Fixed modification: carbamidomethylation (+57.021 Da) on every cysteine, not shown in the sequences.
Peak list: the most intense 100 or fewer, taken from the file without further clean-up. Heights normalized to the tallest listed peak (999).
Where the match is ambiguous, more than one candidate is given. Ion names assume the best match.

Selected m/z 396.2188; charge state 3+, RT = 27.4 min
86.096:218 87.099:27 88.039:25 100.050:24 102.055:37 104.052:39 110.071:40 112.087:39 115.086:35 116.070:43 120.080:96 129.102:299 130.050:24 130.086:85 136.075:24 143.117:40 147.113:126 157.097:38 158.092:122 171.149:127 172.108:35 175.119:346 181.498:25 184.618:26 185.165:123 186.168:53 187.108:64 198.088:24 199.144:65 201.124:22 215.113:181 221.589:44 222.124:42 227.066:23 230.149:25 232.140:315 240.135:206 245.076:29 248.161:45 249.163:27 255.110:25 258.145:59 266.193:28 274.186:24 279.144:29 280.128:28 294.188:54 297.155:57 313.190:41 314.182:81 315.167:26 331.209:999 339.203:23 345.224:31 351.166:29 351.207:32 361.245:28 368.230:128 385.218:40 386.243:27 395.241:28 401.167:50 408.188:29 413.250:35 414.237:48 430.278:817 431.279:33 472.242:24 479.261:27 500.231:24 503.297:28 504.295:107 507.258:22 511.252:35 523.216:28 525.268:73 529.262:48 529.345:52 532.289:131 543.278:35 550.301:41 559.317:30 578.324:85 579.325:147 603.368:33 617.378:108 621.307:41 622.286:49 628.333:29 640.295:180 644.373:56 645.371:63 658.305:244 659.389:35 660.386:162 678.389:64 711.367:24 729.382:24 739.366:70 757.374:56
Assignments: y(1) at 175.119, y(2) at 232.140, y(3) at 331.209, y(4) at 430.278, y(5) at 529.345, y(6) at 644.373, b(2) at 258.145, b(3) at 315.167, b(4) at 414.237, b(5) at 543.278, b(6) at 658.305, b(7) at 757.374, y(1)-NH3 at 158.092, y(2)-NH3 at 215.113, y(3)-NH3 at 314.182, y(4)-NH3 at 413.250, b(2)-H2O at 240.135, b(3)-H2O at 297.155, b(5)-H2O at 525.268, b(6)-H2O at 640.295, b(7)-H2O at 739.366, a(1) at 102.055, a(2) at 230.149, a(7) at 729.382, int GV-CO at 129.102, int GV at 157.097, int VV-CO at 171.149, int VV at 199.144, int ED-H2O at 227.066, int ED at 245.076, int GVED at 401.167, D immonium at 88.039, R-NH3 immonium at 112.087, y(4)+i at 431.279
Match: EKGVEDVVVGR
ID confidence: firm
Calculated mass: 1185.6354 Da | Backbone bonds with an ion: 9 of 10 | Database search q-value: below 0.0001 | Protein: RNA helicase (DDX39, A0A125YNR2) | Taxon: Toxoplasma gondii | Observed mass: 1185.635 Da | Order not shown by the fragments: E1-K2

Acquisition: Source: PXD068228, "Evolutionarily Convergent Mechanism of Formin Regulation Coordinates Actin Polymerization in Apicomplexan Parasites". The origin of the sample is Toxoplasma gondii ME49. Recorded for this sample: strain: ME49; extract: in-gel tryptic digest. Proteins were digested with trypsin. The instrument in this experiment was Orbitrap Eclipse.